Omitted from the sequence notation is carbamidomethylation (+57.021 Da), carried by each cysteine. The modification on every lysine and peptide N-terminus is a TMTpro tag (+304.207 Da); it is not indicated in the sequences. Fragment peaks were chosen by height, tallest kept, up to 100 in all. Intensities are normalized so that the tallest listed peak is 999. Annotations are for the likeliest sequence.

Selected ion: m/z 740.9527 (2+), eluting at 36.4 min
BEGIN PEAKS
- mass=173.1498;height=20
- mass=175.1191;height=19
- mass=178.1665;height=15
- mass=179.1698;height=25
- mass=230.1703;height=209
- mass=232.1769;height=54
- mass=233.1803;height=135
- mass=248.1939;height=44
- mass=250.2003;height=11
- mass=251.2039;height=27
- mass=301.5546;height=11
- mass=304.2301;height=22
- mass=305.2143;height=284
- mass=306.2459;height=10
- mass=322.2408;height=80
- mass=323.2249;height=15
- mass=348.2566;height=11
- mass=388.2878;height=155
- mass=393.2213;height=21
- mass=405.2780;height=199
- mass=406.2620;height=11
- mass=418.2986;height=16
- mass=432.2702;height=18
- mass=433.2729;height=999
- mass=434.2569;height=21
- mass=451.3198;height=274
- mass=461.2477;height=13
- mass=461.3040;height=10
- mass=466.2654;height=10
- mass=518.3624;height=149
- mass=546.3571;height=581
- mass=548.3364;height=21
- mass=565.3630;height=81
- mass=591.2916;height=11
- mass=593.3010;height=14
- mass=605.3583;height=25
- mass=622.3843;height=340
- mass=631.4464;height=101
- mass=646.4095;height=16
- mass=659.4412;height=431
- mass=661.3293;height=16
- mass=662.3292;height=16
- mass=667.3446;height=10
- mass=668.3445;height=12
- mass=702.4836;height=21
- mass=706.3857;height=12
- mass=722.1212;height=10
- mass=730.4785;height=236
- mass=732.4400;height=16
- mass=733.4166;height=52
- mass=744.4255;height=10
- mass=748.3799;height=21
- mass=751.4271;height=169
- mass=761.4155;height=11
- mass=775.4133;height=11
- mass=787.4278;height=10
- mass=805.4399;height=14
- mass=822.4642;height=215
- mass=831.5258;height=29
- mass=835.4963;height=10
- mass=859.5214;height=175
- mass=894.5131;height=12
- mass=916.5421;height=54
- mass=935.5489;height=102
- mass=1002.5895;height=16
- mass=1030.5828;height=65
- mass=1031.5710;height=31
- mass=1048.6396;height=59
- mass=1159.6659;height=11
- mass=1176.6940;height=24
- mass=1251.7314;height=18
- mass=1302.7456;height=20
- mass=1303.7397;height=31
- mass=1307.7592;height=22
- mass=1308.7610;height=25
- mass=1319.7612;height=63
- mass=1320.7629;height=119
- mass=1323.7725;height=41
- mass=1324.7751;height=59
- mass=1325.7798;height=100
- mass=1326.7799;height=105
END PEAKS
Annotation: 451.3198 y1, 565.3630 y2, 622.3843 y3, 751.4271 y4, 822.4642 y5, 935.5489 y6, 1048.6396 y7, 433.2729 b1, 546.3571 b2, 659.4412 b3, 730.4785 b4, 859.5214 b5, 916.5421 b6, 1030.5828 b7, 548.3364 y2-NH3, 605.3583 y3-NH3, 733.4166 y4-H2O, 805.4399 y5-NH3, 405.2780 a1, 518.3624 a2, 631.4464 a3, 702.4836 a4, 831.5258 a5, 1002.5895 a7, 732.4400 parent-NH3 2+, 305.2143 cleaved tag
Sequence: QLLAEGNK
Probability: 0.99
Next best: nothing close
Mods: only the fixed ones | Chemical formula: C53[13C]14H115N13[15N]4O19 | Error: +0.2 ppm | Explained intensity: 72% | Bonds covered: 7 of 7 | Protein match: Phosphoglucomutase 2 (Pgm2, F7FLB2) | Residues: 68-75

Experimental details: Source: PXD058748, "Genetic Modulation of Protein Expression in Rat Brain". Species sampled: Rattus norvegicus. Sample details: material: whole brain. Digestion protease: trypsin. Acquisition details: instrument Orbitrap Fusion, fragmentation HCD.